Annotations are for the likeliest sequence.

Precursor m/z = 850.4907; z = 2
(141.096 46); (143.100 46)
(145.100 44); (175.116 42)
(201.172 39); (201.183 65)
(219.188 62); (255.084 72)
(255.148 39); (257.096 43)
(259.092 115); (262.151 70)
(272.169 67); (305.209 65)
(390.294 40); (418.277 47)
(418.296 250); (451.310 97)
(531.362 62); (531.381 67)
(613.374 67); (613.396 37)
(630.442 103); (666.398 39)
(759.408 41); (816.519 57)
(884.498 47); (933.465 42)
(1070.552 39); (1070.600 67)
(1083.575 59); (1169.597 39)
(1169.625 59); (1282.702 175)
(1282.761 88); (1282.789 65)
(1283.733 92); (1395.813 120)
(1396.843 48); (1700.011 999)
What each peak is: y(1) 175.12, y(2) 272.17, y(5) 613.37, y(8) 884.50, y(9) 1070.55, y(10) 1169.63, y(11) 1282.70, b(1) 418.30, b(2) 531.38, b(3) 630.44, b(4) 816.52, y(2)-NH3 255.15, a(1) 390.29, tag ion 305.21
ID: (itraq8)-ILVWVGDEIVPR - confident
PTMs: an iTRAQ 8-plex tag on the N-terminus
Molecular formula: C73[13C]7H130N19[15N]O20
Calculated monoisotopic mass: 1698.9975 Da
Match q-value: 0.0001
Stretches of unproven order: V5-D7, E8-V10

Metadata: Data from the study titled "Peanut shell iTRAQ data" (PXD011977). Species sampled: Arachis hypogaea. Proteomic identification and quantitation of peanut shells under different treatment conditions. Samples were iTRAQ-labelled, pooled into two multiplexed sets, and each set was separated into high-pH reversed-phase fractions analysed by LC-MS/MS. Recorded for this sample: run type: fraction series; material: shell; extract: high-pH reversed-phase peptide fraction; itraq channels: mixed treatment conditions. Enzymatic digestion was performed using trypsin. The peptides were measured on TripleTOF 5600.